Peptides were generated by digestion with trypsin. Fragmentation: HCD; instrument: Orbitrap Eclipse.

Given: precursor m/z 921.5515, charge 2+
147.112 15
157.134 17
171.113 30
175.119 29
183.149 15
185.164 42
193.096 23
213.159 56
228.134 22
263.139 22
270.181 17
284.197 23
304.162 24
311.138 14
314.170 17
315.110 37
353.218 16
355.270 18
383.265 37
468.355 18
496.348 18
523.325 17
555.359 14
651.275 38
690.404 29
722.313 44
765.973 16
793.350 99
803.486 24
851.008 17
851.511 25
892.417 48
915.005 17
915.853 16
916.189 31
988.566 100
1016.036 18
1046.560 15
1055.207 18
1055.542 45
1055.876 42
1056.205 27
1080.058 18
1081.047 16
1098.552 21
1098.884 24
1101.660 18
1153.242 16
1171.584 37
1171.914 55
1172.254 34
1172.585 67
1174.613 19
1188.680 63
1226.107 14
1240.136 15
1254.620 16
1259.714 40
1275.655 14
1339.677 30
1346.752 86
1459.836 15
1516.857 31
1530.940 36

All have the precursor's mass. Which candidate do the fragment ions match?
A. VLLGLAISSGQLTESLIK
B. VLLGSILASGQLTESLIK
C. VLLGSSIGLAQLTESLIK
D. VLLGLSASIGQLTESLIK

D.

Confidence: 99%
Matched peaks:
mz,ion
147.112,y1
185.164,a2
213.159,b2
284.197,int. LLG
355.270,y3-18
383.265,b4
468.355,a5
496.348,b5
690.404,y6
803.486,y7
988.566,y9
1101.660,y10
1188.680,y11
1259.714,y12
1346.752,y13
1459.836,y14
1516.857,y15
Likely also present: GLGYEPTVMVRSIVLRGFDQQMAELVAASMEER/4 at m/z 921.47, with b2 171.113, y1 175.119, b3 228.134, y2 304.162, y5 651.275, y6 722.313, y7 793.350, y8 892.417